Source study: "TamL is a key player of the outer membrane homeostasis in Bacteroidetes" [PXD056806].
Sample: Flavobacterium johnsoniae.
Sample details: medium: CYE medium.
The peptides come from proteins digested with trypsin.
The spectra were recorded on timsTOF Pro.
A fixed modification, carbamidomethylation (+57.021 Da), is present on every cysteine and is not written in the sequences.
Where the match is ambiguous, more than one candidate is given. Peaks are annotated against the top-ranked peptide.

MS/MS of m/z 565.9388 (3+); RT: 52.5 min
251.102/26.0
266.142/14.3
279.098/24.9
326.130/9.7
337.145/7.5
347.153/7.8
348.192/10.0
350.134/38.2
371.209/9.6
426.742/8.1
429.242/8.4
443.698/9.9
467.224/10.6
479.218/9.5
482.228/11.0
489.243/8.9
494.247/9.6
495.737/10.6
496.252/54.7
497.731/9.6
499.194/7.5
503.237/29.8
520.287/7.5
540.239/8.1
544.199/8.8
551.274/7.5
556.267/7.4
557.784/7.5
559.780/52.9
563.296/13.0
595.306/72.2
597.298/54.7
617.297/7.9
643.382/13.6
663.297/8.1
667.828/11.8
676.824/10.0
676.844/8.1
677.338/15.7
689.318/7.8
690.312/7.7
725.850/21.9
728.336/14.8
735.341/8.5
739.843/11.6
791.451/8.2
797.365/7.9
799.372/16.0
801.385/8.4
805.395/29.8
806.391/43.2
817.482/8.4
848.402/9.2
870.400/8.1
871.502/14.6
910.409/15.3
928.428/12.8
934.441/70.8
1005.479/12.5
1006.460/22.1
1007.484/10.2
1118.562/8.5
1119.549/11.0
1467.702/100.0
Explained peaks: y13 1467.702; y11 2+ 595.306; y8 934.441; y4 496.252; y5 597.298; y10 2+ 559.780; int DYA 350.134; y9 2+ 503.237; y7 805.395; int DY-CO 251.102; int DY 279.098; y9 1005.479; y12-H2O 2+ 667.828; int YAL 348.192; y12 2+ 676.824; b3-H2O 326.130; y4-NH3 479.218; p 2+ 848.402; y10 1118.562; y10-NH3 2+ 551.274
Top hit: DIDYALAEAHTTYGR 0.99
Modifications: none; Chemical formula: C74H110N20O26; Calculated mass: 1694.7900 Da; Backbone bonds with an ion: 9 of 14; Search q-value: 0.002; Organism: Flavobacterium johnsoniae